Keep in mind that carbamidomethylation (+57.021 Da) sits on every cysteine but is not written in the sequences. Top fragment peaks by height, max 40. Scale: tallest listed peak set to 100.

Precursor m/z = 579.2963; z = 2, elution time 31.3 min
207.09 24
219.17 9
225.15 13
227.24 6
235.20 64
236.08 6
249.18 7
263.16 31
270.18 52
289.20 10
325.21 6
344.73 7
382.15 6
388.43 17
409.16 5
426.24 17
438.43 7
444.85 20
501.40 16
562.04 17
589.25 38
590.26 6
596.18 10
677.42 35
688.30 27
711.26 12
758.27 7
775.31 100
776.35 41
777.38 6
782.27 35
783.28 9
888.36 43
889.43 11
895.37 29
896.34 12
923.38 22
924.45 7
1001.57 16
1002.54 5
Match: VYIADSTNFK
Certainty: 0.90
Formula: C53H80N12O17
Error: +1.4 ppm
Bonds covered: 4 of 9
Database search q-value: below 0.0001
Organism: Bacillus subtilis
Measured neutral mass: 1156.578 Da
Residues the ladder does not order: V1-Y2, S6-K10
Ion assignments: 596.18 y5, 711.26 y6, 782.27 y7, 895.37 y8, 263.16 b2, 235.20 a2, 783.28 y7 13C, 896.34 y8 13C

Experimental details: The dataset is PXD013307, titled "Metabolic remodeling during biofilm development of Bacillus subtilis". The sample was sourced from Bacillus subtilis subsp. subtilis NCIB 3610 = ATCC 6051 = DSM 10. Experimental condition: strain: NCIB 3610; material: pellicle biofilm cells; time: 32 h. Digest: trypsin. Ion dissociation was performed by HCD. MS2 resolution: low (0.5 m/z tolerance).